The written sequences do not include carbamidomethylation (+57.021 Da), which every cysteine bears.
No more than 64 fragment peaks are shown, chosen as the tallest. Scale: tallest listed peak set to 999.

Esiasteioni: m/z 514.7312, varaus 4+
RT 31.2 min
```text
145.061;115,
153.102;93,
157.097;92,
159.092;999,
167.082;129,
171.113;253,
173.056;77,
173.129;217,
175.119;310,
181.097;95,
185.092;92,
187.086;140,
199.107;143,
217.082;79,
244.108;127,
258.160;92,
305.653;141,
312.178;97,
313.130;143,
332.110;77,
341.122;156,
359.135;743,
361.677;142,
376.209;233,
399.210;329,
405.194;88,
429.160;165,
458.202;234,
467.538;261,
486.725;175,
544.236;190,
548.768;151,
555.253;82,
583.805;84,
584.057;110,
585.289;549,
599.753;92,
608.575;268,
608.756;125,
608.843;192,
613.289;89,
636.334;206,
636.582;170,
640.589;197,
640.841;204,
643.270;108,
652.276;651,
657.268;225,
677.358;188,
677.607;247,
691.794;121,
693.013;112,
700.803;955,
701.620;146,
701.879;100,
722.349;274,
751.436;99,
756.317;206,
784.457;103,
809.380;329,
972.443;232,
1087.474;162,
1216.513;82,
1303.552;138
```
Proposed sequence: DGWVPTPSEDYSHWSHR
Confidence: high
Alternatives: none in contention
Monoisotopic mass: 2054.8871 Da
Precursor mass error: +4.2 ppm
Observed mass: 2054.896 Da
Stretches of unproven order: D1-G2
Ions assigned: 175.119 is y1, 312.178 is y2, 399.210 is y3, 585.289 is y4, 722.349 is y5, 361.677 is y5²⁺, 809.380 is y6, 405.194 is y6²⁺, 972.443 is y7, 486.725 is y7²⁺, 1087.474 is y8, 544.236 is y8²⁺, 1216.513 is y9, 608.756 is y9²⁺, 1303.552 is y10, 652.276 is y10²⁺, 700.803 is y11²⁺, 467.538 is y11³⁺, 173.056 is b2, 359.135 is b3, 458.202 is b4, 555.253 is b5, 599.753 is y9-H2O²⁺, 643.270 is y10-H2O²⁺, 691.794 is y11-H2O²⁺, 341.122 is b3-H2O, 145.061 is a2, 157.097 is PS-CO internal, 167.082 is PS-H2O internal, 171.113 is PT-CO internal, 181.097 is PT-H2O internal, 185.092 is PS internal, 199.107 is PT internal, 217.082 is SE internal, 244.108 is GW internal, 332.110 is SED internal, 429.160 is PSED internal, 159.092 is immonium W

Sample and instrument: Organism of origin: Arabidopsis thaliana. Recorded for this sample: strain: Columbia-0; material: germinating seeds; genotype: wild type; extract: total protein, chloroform/methanol precipitation, tryptic digest. Protease used: trypsin. Acquired on Q Exactive HF with HCD.